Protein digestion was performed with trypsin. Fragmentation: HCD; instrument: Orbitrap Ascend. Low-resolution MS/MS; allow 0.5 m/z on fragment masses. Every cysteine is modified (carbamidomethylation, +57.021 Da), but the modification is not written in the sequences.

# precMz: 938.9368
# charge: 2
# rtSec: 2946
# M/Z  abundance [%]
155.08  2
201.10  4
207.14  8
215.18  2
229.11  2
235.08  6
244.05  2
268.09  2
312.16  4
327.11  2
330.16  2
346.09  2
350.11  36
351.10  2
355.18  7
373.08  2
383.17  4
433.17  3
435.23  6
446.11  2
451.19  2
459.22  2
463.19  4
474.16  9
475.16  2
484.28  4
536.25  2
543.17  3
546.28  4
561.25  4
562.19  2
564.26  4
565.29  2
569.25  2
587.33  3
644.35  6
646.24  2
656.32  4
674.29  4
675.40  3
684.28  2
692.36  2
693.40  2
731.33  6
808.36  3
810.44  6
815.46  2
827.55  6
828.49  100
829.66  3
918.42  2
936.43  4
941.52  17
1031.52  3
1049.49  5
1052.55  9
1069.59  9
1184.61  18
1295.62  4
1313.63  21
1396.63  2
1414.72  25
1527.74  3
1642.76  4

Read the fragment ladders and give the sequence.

The precursor appears at m/z 938.9368 with charge 2+; its neutral mass is 1875.859 Da.

y series, C-terminal end first, starting from the mass of water plus a proton (19.018):
y? 155.08: +136.06 = residues left unassigned
y? 355.18: +200.10 = possibly A + E, or L/I + S, or T + V (order not shown)
y? 484.28: +129.10 = E
y? 644.35: +160.07 = C(+57.02)
y? 731.33: +86.98 = S
y? 828.49: +97.16 = P
y? 941.52: +113.03 = L/I
y? 1069.59: +128.07 = K/Q
y? 1184.61: +115.02 = D
y? 1313.63: +129.02 = E
y? 1414.72: +101.09 = T
y? 1527.74: +113.02 = L/I
y? 1642.76: +115.02 = D
Step from the final y ion to the whole peptide (MH+): 234.11 = possibly A + Y, or F + S, or H + P, or M(+15.99) + S (order not shown)

b ladder from the N-terminus, baseline proton = 1.007:
b2 235.08: +234.07 = possibly A + Y, or F + S, or H + P, or M(+15.99) + S (order not shown)
b3 350.11: +115.03 = D
b4 463.19: +113.08 = L/I
b5 564.26: +101.07 = T
b7 808.36: +244.10 = possibly D + E, or F + P, or L/I + M, or M(+15.99) + P (order not shown)
b8 936.43: +128.07 = K/Q
b9 1049.49: +113.06 = L/I

Sequence with mass gaps: {234.07}DLTED(K/Q)LPSCE{200.10}{136.06}. L = Leu or Ile.

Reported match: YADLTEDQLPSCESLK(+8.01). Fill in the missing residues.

Gap 234.07 -> YA (234.100)
Gap 200.10 -> SL (200.116)
Gap 136.06 -> K(+8.01) (136.109)
The peptide's calculated mass is 1875.865 Da.

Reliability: firm, 99%
Peak assignments:
- 155.08: y1
- 207.14: a2
- 235.08: b2
- 350.11: b3
- 351.10: b3 M+1
- 355.18: y3
- 435.23: a4
- 463.19: b4
- 484.28: y4
- 546.28: b5-H2O
- 564.26: b5
- 644.35: y5
- 731.33: y6
- 808.36: b7
- 810.44: y7-H2O
- 828.49: y7
- 829.66: y7 M+1
- 918.42: b8-H2O
- 936.43: b8
- 941.52: y8
- 1031.52: b9-H2O
- 1049.49: b9
- 1052.55: y9-NH3
- 1069.59: y9
- 1184.61: y10
- 1295.62: y11-H2O
- 1313.63: y11
- 1396.63: y12-H2O
- 1414.72: y12
- 1527.74: y13
- 1642.76: y14